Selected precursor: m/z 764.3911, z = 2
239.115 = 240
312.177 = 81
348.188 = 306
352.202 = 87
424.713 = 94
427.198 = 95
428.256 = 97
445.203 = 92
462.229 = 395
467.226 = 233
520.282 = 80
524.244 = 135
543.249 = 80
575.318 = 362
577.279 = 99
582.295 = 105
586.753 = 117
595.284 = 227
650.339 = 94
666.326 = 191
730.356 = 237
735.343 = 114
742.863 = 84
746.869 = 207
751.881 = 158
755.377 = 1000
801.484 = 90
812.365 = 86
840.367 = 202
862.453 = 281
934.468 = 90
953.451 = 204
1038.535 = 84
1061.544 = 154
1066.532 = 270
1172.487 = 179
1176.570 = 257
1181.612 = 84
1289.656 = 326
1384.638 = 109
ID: HTLDGAAC[+71.0371]LLNSNK, secure, 99%
Molecular formula: C63H106N20O22S; Mass error: +10.8 ppm; Matched intensity: 69%; Bond coverage: 10 of 13; Source protein: MOB-like protein phocein (MOB4, Q9Y3A3)
Peak assignments: 755.38 is prec-H2O^2 | 462.23 is y4 | 575.32 is y5 | 1289.66 is y12 | 348.19 is y3 | 862.45 is y7 | 1066.53 is b10 | 1176.57 is y11 | 239.12 is b2 | 467.23 is b4 | 595.28 is b6 | 953.45 is b9 | 840.37 is b8 | 666.33 is b7 | 1061.54 is y10 | 524.24 is b5 | 577.28 is b6-H2O | 445.20 is y4-NH3 | 352.20 is b3 | 1038.54 is a10

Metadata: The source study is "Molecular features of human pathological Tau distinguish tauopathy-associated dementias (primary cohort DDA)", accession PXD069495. Species of origin: Homo sapiens. Sample conditions: material: cerebral cortex; clinical group: Alzheimer disease; extract: sarkosyl-insoluble fraction. The digest was prepared with trypsin. Spectrometer: timsTOF Pro.